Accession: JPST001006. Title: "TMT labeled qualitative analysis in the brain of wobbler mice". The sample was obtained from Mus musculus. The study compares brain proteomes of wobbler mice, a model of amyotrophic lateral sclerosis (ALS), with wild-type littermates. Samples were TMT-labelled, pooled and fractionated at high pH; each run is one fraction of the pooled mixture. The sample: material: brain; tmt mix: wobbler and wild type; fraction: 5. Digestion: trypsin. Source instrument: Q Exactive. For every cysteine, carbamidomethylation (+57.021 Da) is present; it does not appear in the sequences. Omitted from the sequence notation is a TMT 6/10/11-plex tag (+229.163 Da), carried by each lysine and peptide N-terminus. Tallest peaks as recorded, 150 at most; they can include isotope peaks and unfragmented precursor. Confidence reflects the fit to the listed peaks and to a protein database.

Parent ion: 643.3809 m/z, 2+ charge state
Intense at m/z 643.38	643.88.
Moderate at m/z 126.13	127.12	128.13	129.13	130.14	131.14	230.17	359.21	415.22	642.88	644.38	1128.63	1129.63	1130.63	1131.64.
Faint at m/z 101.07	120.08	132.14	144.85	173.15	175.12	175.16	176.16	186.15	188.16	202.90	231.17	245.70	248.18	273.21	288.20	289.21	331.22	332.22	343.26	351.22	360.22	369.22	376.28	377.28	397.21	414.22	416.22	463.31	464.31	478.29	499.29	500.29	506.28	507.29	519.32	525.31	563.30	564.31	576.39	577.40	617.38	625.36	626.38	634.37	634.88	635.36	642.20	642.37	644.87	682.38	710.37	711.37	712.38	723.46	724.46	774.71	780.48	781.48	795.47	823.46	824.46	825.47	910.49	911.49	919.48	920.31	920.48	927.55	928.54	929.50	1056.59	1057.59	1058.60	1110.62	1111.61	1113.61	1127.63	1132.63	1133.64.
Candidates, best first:
#1 EFGFLSK (0.99)
Modified residues: only the fixed ones
Monoisotopic mass: 1284.7484 Da
Precursor mass error: -0.9 ppm
Cleavages seen: 6 of 6
Observed mass: 1284.747 Da
Residues whose order the peaks leave open: none
Fragment matches:
immonium F	120.08
reporter	126.13
reporter	127.12
reporter	128.13
reporter	129.13
reporter	130.14
reporter	131.14
reporter M+1	132.14
whole tag	230.17
whole tag M+1	231.17
a1	331.22
a1 M+1	332.22
b1	359.21
b1 M+1	360.22
y1	376.28
y1 M+1	377.28
y2	463.31
y2 M+1	464.31
a2	478.29
b2	506.28
b2 M+1	507.29
b3	563.30
b3 M+1	564.31
y3	576.39
y3 M+1	577.40
precursor-H2O^2	634.37
precursor-H2O^2 M+1	634.88
precursor^2	643.38
precursor^2 M+1	643.88
precursor^2 M+2	644.38
a4	682.38
b4	710.37
b4 M+1	711.37
b4 M+2	712.38
y4	723.46
y4 M+1	724.46
y5	780.48
y5 M+1	781.48
b5	823.46
b5 M+1	824.46
b6	910.49
b6 M+1	911.49
y6	927.55